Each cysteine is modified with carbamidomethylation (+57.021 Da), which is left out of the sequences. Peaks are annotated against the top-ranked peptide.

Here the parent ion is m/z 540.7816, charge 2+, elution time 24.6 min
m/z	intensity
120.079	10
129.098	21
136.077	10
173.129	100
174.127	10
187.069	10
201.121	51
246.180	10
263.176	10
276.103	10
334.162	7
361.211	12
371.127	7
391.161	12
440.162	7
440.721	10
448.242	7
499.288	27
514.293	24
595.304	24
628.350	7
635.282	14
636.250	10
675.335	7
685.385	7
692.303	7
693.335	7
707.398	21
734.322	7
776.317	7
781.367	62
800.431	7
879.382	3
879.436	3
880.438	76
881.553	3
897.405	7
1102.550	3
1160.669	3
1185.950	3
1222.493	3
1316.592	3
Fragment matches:
m/z 246.180: y2
m/z 361.211: y3
m/z 448.242: y4
m/z 595.304: y5
m/z 781.367: y7
m/z 880.438: y8
m/z 440.721: y8++
m/z 201.121: b2
m/z 173.129: a2
m/z 187.069: internal GE
m/z 120.079: Imm-F
Candidates, best first:
  TVVGEFSDVK - very high
PTMs: none | Intensity explained: 57% | Backbone bonds with an ion: 6 of 9 | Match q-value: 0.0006 | Taxon: Cicer arietinum | Observed mass: 1079.549 Da

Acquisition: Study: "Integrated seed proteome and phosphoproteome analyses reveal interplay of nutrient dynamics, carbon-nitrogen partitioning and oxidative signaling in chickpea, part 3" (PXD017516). Organism(s): Cicer arietinum. Phenol extraction with methanolic ammonium acetate precipitation, TFE-based in-solution trypsin digestion, TiO2 phosphopeptide enrichment; LC-MS/MS on TripleTOF 6600. The enzyme used for digestion was trypsin. What were the spectra measured on? TripleTOF 6600.